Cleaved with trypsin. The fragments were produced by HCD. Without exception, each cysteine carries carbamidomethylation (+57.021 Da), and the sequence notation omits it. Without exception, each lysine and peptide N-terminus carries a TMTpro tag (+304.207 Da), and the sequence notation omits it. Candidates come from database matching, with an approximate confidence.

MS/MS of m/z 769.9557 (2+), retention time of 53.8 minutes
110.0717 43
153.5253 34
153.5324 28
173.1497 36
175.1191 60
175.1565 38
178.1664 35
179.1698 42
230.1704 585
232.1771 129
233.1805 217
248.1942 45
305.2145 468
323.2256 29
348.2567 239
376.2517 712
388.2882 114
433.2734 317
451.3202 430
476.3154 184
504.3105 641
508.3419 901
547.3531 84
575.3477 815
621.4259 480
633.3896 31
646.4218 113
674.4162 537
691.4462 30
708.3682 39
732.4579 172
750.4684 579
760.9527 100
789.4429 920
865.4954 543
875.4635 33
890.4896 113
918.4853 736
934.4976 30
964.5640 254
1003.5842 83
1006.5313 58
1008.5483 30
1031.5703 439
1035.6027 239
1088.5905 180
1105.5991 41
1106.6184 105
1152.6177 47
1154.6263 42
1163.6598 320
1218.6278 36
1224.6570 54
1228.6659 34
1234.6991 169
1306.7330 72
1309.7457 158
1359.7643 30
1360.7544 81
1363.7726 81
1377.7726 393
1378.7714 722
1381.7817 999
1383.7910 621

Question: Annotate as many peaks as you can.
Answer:
451.3202  y1
508.3419  y2
621.4259  y3
750.4684  y4
865.4954  y5
964.5640  y6
1035.6027  y7
1163.6598  y9
376.2517  b1
433.2734  b2
504.3105  b3
575.3477  b4
674.4162  b5
789.4429  b6
918.4853  b7
1031.5703  b8
1088.5905  b9
732.4579  y4-H2O
348.2567  a1
476.3154  a3
547.3531  a4
646.4218  a5
890.4896  a7
760.9527  prec-H2O²⁺
305.2145  intact tag

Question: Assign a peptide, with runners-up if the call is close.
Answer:
* AGAAVDELGK, 99%

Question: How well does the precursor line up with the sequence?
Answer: The calculated m/z equals 769.9553; accordingly, the error equals +0.5 ppm.

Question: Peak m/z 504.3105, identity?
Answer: It is b3 at m/z 504.3105: the first 3 residues (AGA), charge 1+.

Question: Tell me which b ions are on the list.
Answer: b1, b2, b3, b4, b5, b6, b7, b8 and b9.

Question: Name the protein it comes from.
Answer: Phosphatidylethanolamine-binding protein 1 (PEBP1, P30086, Homo sapiens), residues 30 to 39.